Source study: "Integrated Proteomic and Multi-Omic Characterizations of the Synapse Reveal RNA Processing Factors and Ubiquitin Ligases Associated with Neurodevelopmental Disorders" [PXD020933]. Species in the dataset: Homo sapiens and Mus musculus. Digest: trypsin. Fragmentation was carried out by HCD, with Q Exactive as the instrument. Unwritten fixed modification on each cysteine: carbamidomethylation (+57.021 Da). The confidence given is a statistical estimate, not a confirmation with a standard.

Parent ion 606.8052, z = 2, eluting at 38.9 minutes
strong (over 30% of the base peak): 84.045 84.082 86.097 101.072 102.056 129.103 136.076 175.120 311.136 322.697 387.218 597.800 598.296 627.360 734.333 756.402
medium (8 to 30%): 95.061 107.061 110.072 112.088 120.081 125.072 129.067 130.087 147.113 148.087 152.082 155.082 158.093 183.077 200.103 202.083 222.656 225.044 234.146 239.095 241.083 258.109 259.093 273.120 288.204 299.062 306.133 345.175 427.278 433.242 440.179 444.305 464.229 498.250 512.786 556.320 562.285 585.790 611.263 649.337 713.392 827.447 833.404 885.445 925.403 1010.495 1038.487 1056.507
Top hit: [Gln->pyro-Glu]-QAQEEAERLR
Assignment confidence: near certain, 99%
Next best: none
Modifications: cyclisation to pyroglutamate on the N-terminus | Formula: C49H81N17O19 | Calculated monoisotopic mass: 1211.5895 Da | Precursor error: +5.3 ppm | Matched intensity: 56% | Cleavages seen: 7 of 9 | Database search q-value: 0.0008 | Measured neutral mass: 1211.596 Da | Residues the ladder does not order: Q1-A2, A6-E7
Annotated peaks: 84.045 a1+; 86.097 immonium L/I; 101.072 immonium Q; 102.056 immonium E; 112.088 immonium R-NH3; 155.082 a2+; 158.093 y1-NH3+; 175.120 y1+; 183.077 b2+; 200.103 internal-AQ; 241.083 internal-EE-H2O; 258.109 internal-QE; 259.093 internal-EE; 288.204 y2+; 311.136 b3+; 322.697 y5++; 387.218 y6++; 427.278 y3-NH3+; 440.179 b4+; 444.305 y3+; 556.320 y4-NH3+; 597.800 p-H2O++; 598.296 p-NH3++; 627.360 y5-NH3+; 756.402 y6-NH3+; 885.445 y7-NH3+; 925.403 b8+; 1010.495 a9+; 1038.487 b9+